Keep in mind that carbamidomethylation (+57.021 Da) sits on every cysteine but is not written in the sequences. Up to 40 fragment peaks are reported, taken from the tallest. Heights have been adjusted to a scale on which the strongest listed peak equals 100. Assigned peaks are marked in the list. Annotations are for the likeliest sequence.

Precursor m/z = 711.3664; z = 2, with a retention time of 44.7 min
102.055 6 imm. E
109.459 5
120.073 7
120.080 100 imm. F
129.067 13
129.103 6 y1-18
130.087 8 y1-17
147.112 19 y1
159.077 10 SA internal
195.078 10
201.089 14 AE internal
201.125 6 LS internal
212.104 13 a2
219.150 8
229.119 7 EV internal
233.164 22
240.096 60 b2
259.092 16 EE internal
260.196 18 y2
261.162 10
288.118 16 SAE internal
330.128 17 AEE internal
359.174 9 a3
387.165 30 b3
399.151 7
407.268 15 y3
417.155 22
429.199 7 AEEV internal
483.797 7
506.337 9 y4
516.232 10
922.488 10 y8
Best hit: (pyro)-QQFLSAEEVFIK (confidence 99%)
Modified residues: cyclisation to pyroglutamate on the N-terminus
Monoisotopic mass: 1420.7238 Da
Precursor error: -3.9 ppm
Explained intensity: 77%
Order taken from the database: Q1-Q2, S5-E8

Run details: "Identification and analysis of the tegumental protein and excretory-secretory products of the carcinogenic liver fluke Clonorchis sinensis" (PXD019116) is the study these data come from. Organisms in this study: Rattus norvegicus and Clonorchis sinensis. The sample: time: adult stage. The protease here was trypsin. MS instrument: LTQ Orbitrap Elite.